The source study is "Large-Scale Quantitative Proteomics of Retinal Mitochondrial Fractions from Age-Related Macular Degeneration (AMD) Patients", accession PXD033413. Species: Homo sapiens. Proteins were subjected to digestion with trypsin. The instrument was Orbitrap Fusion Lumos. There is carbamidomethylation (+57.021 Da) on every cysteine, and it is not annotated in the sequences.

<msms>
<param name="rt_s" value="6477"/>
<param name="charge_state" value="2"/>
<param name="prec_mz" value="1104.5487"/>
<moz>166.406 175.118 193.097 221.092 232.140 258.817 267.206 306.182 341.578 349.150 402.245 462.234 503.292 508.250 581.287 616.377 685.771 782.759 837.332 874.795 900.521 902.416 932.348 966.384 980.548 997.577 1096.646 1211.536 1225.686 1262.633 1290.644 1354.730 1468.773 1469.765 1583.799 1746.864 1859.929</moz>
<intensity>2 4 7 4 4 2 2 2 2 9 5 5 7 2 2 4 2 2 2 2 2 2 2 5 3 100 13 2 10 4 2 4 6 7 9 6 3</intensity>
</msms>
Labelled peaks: y1 +R 175.118; y2 +G 232.140; y4 +GI 402.245; y5 +T 503.292; y6 +I 616.377; y10 900.521; y11 +P 997.577; y12 +V 1096.646; y13 +E 1225.686; y14 +E 1354.730; y15 +N 1468.773; y16 +D 1583.799; y17 +Y 1746.864; b2 +GY 221.092; b3 +Q 349.150; b4 +L 462.234; y11-NH3 980.548; b8-NH3 966.384; a2 193.097; y15 iso1 1469.765
Match: GYQLYDNEEVPGGGIITGIGR
Posterior probability: 0.99
Formula: C97H150N26O33; Matched intensity: 85%; Bond coverage: 15 of 20; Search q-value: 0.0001; Source protein: Methylcrotonoyl-CoA carboxylase beta chain, mitochondrial (MCCC2, Q9HCC0); Taxon: Homo sapiens